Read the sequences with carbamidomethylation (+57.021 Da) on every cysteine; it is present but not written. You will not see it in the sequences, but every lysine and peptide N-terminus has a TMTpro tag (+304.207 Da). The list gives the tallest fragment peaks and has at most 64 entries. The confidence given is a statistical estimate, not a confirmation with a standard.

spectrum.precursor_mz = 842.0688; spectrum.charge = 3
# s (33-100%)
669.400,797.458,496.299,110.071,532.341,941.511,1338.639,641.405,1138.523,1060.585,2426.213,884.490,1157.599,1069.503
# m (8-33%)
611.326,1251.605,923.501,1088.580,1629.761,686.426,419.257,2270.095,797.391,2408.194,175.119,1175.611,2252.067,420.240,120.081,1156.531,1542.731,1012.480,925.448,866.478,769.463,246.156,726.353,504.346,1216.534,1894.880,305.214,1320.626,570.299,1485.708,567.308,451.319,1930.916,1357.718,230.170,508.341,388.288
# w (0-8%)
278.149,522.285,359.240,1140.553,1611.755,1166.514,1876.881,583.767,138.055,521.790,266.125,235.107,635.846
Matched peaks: y1 (175.119), y2 (246.156), y3 (359.240), y4 (496.299), y5 (611.326), y6 (726.353), y7 (797.391), y8 (925.448), y9 (1012.480), y10 (1069.503), b1 (419.257), b2 (532.341), b3 (669.400), b4 (797.458), b5 (884.490), b6 (941.511), b7 (1088.580), b8 (1175.611), y11-H3PO4 (1138.523), y12-H3PO4 (1251.605), y13-H3PO4 (1338.639), y14-H3PO4 (1485.708), y15-H3PO4 (1542.731), y16-H3PO4 (1629.761), y18-H3PO4 (1894.880), b5-H2O (866.478), b6-H2O (923.501), b8-H2O (1157.599), b9-H2O++ (635.846), b10-H3PO4 (1357.718), b16-H3PO4 (1930.916), a2 (504.346), a3 (641.405), a4 (769.463), a7 (1060.585), internal-FS (235.107), internal-HQ (266.125), immonium H (110.071), immonium F (120.081), cleaved tag (305.214)
First choice: NLHQSGFSLS(ph)GSQADDHIAR
How sure: highly likely
Modifications: phosphorylation on S10
Molecular formula: C97[13C]7H164N31[15N]2O38P
Calculated mass: 2523.1828 Da
Mass error: +0.7 ppm
Matched intensity: 79%
Bond coverage: 18 of 19
Protein's organism: Rattus norvegicus
Neutral mass: 2523.185 Da

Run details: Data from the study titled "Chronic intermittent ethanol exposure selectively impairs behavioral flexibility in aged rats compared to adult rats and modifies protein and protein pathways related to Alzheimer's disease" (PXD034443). Sample species: Rattus norvegicus. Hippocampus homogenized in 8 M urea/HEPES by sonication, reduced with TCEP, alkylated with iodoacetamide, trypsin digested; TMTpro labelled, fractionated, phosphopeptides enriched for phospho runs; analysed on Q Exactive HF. Recorded for this sample: material: hippocampus; time: young adult (8 weeks old at start); extract: phosphopeptide enrichment; tmt mix: ethanol gavage and water gavage rats; fraction: 3. Enzymatic digestion was performed using trypsin. The instrument in this experiment was Q Exactive HF.